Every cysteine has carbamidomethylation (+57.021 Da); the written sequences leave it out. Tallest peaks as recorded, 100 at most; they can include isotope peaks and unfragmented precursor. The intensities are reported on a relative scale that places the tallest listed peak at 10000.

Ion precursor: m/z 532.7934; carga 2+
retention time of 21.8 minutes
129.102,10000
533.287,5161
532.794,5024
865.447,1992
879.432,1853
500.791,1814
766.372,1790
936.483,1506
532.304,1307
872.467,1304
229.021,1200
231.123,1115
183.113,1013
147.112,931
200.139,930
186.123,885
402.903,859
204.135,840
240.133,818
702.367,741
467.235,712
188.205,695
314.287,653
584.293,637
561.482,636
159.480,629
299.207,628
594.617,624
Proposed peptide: KAVSSQM(ox)IGK
Reliability: 99%
Other contenders: none
Matched intensity: 60%
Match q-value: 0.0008
From protein: Succinate--CoA ligase [ADP-forming] subunit beta, mitochondrial (SUCLA2, Q9P2R7)
Organism: Homo sapiens
Observed mass: 1063.572 Da
Ions assigned: 129.102 -> y1-18, 532.794 -> p(2+), 865.447 -> y8, 500.791 -> p-64(2+), 766.372 -> y7, 936.483 -> y9, 183.113 -> b2-17, 147.112 -> y1, 200.139 -> b2, 186.123 -> y2-18, 204.135 -> y2, 584.293 -> b6-17, 299.207 -> b3

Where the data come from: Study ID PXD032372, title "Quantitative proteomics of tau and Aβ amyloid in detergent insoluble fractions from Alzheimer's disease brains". Material from Homo sapiens was analysed. Sample conditions: material: frontal cortex; clinical group: Alzheimer's disease. The sample was digested using Lys-N. How were the spectra acquired? On Orbitrap Eclipse, using HCD.